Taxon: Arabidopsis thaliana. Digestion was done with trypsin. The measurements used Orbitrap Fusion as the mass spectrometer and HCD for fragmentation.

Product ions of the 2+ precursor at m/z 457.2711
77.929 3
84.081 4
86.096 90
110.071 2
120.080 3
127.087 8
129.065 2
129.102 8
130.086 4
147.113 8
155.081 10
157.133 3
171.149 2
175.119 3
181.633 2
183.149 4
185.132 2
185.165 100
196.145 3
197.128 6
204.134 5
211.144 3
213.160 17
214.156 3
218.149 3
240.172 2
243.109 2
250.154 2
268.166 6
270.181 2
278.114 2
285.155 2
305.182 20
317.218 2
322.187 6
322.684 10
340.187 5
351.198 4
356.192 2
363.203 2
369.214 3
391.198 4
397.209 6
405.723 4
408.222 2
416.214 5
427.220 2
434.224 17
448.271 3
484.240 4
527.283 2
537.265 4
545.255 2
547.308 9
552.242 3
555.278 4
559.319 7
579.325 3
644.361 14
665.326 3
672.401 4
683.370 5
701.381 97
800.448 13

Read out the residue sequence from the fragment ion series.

Neutral precursor mass: 912.528 Da, from m/z 457.2711 at charge 2+.

We read the y series from the C-terminus, starting from water plus a proton (19.018):
y1 147.113: +128.095 = K
y2 218.149: +71.036 = A
y3 305.182: +87.033 = S
y4 434.224: +129.042 = E
y5 547.308: +113.084 = L/I
y6 644.361: +97.053 = P
y7 701.381: +57.020 = G
y8 800.448: +99.067 = V
Subtracting the last y ion from MH+: 113.09 = L/I

The b-ion series, read from the N-terminus, with a start of 1.007 (one proton):
b2 213.160: +212.153 = perhaps L/I + V (order unknown)
b3 270.181: +57.021 = G

Matched to LVGPLESAK, 912.528 Da calc. Caveat: nothing in these steps tells L from I.

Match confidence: very strong
Annotated peaks:
ion	m/z
K-17 immonium	84.081
L/I immonium	86.096
internal GP-28	127.087
y1-18	129.102
y1-17	130.086
y1	147.113
internal GP	155.081
internal PL-28	183.149
a2	185.165
internal PL	211.144
b2	213.160
y2	218.149
internal GPL	268.166
b3	270.181
y3	305.182
y6(2+)	322.684
internal PLE	340.187
y7(2+)	351.198
internal GPLE	397.209
y4-18	416.214
internal PLES	427.220
y4	434.224
y5	547.308
y6	644.361
y7-18	683.370
y7	701.381
y8	800.448